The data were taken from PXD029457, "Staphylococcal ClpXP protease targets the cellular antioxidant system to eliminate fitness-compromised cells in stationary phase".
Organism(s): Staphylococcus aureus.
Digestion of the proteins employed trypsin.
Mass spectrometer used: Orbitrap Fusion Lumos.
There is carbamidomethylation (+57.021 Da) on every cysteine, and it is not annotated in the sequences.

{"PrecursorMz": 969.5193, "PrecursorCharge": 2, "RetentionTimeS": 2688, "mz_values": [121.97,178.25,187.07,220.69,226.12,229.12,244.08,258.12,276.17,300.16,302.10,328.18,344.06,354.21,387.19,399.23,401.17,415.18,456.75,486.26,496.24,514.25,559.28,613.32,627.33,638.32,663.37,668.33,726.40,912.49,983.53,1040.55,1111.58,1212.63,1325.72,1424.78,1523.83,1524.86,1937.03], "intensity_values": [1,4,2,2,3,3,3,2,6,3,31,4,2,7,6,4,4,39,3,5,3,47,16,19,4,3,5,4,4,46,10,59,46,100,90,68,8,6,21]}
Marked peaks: b2 = 187.07 | int. PQ = 226.12 | int. DL = 229.12 | y2 = 276.17 | int. ADL = 300.16 | b3 = 302.10 | int. DLV = 328.18 | int. PQK = 354.21 | a4 = 387.19 | int. ADLV = 399.23 | b4 = 415.18 | a5 = 486.26 | b5-H2O = 496.24 | b5 = 514.25 | y5 = 559.28 | b6 = 613.32 | y13²⁺ = 663.37 | b7 = 726.40 | y8 = 912.49 | y9 = 983.53 | y10 = 1040.55 | y11 = 1111.58 | y12 = 1212.63 | y13 = 1325.72 | y14 = 1424.78
Proposed peptide: DADLVVITAGAPQKPGETR
Probability correct: 99%
Formula: C83H140N24O29
Monoisotopic mass: 1937.0218 Da
Intensity explained: 90%
Cleavages seen: 12 of 18
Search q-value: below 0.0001
Residues the ladder does not order: D1-A2, P12-K14, P15-E17, T18-R19